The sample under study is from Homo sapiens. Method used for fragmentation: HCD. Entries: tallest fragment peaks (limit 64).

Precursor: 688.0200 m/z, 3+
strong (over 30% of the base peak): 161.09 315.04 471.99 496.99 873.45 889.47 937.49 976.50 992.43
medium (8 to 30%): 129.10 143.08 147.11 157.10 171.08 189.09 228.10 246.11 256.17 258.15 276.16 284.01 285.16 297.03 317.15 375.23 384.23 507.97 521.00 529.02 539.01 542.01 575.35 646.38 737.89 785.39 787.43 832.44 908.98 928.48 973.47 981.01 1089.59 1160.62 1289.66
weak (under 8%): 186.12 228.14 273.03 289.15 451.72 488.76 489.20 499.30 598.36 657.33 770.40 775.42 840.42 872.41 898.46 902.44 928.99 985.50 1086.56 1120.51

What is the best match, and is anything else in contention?
TSGAGDVGKEALSGGEASLVEK, almost certain, 99%

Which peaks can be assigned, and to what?
129.10: y1-H2O+, 147.11: y1+, 157.10: int. VG, 161.09: a2+, 171.08: b2-H2O+, 186.12: int. GK, 189.09: b2+, 228.10: b3-H2O+, 246.11: b3+, 258.15: y2-H2O+, 276.16: y2+, 289.15: a4+, 317.15: b4+, 375.23: y3+, 451.72: b10++, 488.76: y10++, 489.20: b6+, 575.35: y5+, 646.38: y6+, 737.89: y15++, 775.42: y7+, 787.43: y16++, 832.44: y8+, 873.45: y18++, 889.47: y9+, 902.44: b10+, 908.98: y19++, 928.48: y20-H2O++, 937.49: y20++, 973.47: b11+, 976.50: y10+, 981.01: y21++, 1086.56: b12+, 1089.59: y11+, 1160.62: y12+, 1289.66: y13+

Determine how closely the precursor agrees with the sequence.
The calculated m/z is 688.0148, so the error is +7.5 ppm.

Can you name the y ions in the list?
y1, y2, y3, y5, y6, y7, y8, y9, y10, y11, y12, y13, y15, y16, y18, y19, y20 and y21.

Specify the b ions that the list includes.
b2, b3, b4, b6, b10, b11 and b12.

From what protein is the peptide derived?
MAP7 domain-containing protein 2 (MAP7D2, Q96T17), residues 234 to 255.